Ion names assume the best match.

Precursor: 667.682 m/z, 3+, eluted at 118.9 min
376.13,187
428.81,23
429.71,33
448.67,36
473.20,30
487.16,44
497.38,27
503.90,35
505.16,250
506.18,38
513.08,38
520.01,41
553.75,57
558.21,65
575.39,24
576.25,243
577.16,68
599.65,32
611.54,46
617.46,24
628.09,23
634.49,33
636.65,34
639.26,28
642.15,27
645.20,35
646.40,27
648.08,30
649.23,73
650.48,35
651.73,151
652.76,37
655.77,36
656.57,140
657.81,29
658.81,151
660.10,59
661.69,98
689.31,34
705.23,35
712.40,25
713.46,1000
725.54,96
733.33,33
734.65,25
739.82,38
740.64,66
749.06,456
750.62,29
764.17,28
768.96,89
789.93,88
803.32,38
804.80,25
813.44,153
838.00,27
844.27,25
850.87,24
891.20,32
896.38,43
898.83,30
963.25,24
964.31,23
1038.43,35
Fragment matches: y1 (376.13), y2 (505.16), y3 (576.25), y4 (689.31), y5 (803.32), b4 (649.23), b7 (1038.43), b9^2 (656.57), b10^2 (713.46), b11^2 (749.06), b12^2 (813.44), y2-H2O (487.16), y3-H2O (558.21), p-H2O^3 (661.69), y2 iso1 (506.18), y3 iso1 (577.16)
Ranking:
* [TMT6plex]-GNTFNQFC[Carbamidomethyl]NLAEK[TMT6plex]	firm
PTMs: a TMT 6/10/11-plex tag on the N-terminus, carbamidomethylation on C8 and a TMT 6/10/11-plex tag on K13; Elemental formula: C82[13C]8H139N21[15N]2O26S; Bond coverage: 7 of 12; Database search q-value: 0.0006; Protein: Calmodulin-lysine N-methyltransferase (Camkmt, Q3U2J5); Residues: 265-277; Organism: Mus musculus; Measured neutral mass: 2000.024 Da; Order taken from the database: G1-F4, N5-F7

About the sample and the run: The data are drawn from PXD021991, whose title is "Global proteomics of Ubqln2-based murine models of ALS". Species in the dataset: Homo sapiens and Mus musculus. The protein sample was treated with trypsin for digestion. Peptides were fragmented with CID. MS2 resolution: low (0.5 m/z tolerance).